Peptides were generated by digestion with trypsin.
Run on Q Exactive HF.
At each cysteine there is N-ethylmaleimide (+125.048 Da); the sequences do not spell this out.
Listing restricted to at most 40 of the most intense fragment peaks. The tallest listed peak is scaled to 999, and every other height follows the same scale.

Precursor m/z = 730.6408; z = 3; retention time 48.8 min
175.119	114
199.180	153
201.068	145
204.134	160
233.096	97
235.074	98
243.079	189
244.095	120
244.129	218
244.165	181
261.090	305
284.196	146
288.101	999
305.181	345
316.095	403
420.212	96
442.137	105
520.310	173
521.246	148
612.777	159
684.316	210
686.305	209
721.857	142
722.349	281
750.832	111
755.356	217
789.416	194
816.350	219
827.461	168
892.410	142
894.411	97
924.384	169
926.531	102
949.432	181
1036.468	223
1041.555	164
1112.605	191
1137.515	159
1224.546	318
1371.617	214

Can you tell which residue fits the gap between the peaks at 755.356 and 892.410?
The peaks are 137.054 apart, matching histidine (H) with residue mass 137.059.

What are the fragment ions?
[(204.134, "y2"), (305.181, "y3"), (420.212, "y4"), (684.316, "y6"), (755.356, "y7"), (892.410, "y8"), (949.432, "y9"), (1036.468, "y10"), (1137.515, "y11"), (1224.546, "y12"), (612.777, "y12^2"), (1371.617, "y13"), (686.305, "y13^2"), (750.832, "y14^2"), (816.350, "y15^2"), (316.095, "b2"), (442.137, "b4-18"), (288.101, "a2"), (233.096, "int ME-28"), (243.079, "int ME-18"), (244.129, "int SGV"), (261.090, "int ME")]

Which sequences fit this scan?
SCSGVMEFSTSGHAYTDTGK [very high, 99%]

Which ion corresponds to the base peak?
m/z 288.101 is assigned as a2, that is, the first 2 residues (SC), charge 1+, minus CO.